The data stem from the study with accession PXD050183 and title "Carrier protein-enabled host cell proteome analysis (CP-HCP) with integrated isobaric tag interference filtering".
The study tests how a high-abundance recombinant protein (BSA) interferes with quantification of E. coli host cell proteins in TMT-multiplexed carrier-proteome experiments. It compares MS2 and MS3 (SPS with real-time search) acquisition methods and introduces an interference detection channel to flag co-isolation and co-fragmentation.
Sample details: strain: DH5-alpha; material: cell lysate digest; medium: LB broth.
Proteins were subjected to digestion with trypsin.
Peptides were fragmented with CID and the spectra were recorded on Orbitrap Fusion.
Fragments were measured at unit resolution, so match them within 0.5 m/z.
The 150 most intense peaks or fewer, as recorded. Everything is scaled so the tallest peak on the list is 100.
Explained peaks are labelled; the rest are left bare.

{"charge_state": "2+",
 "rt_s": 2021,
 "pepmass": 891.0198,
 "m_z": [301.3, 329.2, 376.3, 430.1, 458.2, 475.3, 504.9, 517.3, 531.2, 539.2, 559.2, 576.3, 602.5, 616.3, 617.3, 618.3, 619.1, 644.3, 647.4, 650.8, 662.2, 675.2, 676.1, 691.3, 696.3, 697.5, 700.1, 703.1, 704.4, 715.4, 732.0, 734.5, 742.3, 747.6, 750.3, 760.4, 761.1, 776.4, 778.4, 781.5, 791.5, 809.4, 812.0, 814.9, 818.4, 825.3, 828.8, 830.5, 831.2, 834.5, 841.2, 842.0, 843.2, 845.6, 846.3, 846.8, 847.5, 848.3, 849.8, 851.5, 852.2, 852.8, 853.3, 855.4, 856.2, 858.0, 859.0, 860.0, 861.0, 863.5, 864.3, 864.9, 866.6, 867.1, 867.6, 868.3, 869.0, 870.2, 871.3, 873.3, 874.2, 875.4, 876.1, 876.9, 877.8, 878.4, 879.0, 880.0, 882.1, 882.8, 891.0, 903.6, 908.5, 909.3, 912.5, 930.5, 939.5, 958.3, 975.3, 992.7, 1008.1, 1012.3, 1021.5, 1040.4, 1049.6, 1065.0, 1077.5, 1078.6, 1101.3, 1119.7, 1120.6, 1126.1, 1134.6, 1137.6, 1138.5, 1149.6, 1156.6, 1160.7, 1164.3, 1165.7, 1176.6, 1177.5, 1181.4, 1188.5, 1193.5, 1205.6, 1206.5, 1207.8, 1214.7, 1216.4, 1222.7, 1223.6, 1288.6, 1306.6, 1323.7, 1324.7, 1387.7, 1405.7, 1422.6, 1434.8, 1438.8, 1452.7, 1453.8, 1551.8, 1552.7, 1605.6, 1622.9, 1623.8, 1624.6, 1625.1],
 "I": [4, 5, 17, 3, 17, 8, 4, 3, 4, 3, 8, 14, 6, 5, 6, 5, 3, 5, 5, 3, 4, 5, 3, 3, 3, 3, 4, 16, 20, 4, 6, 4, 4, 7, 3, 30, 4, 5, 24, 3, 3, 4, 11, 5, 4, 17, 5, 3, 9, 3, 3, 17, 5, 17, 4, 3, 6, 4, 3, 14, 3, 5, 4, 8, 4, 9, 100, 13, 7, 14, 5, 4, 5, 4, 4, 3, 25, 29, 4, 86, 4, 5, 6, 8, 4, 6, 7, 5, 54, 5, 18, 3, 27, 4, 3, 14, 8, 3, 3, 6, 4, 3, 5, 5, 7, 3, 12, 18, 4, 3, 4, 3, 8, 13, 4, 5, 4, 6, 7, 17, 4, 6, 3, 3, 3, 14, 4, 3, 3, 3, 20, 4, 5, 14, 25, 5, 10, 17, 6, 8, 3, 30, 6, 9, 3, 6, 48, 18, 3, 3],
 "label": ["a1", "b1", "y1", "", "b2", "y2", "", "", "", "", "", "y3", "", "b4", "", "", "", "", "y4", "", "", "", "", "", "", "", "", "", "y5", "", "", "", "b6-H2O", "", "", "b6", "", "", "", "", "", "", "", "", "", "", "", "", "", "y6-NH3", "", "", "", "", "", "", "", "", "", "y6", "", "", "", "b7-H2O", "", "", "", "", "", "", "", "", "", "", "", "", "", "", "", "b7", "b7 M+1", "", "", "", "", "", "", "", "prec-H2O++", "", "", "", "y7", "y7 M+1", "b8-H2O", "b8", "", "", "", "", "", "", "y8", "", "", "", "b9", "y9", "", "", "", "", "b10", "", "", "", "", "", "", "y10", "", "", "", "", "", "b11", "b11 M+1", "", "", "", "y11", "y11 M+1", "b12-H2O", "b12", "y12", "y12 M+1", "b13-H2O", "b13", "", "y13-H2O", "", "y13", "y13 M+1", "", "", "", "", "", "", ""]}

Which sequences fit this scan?
(tmt)-VETGSGIGFGATVK(tmt)
Reliability: almost certain, 99%
Other possibilities: n/a

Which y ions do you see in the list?
y1, y2, y3, y4, y5, y6, y7, y8, y9, y10, y11, y12 and y13.

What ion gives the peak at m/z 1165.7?
The ion observed at m/z 1165.7 is y10. It represents the last 10 residues (SGIGFGATVK), charge 1+.

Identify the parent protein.
ATP-dependent Clp protease ATP-binding subunit ClpX (clpX, P0A6H3), residues 262 to 275.

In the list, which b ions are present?
b1, b2, b4, b6, b7, b8, b9, b10, b11, b12 and b13.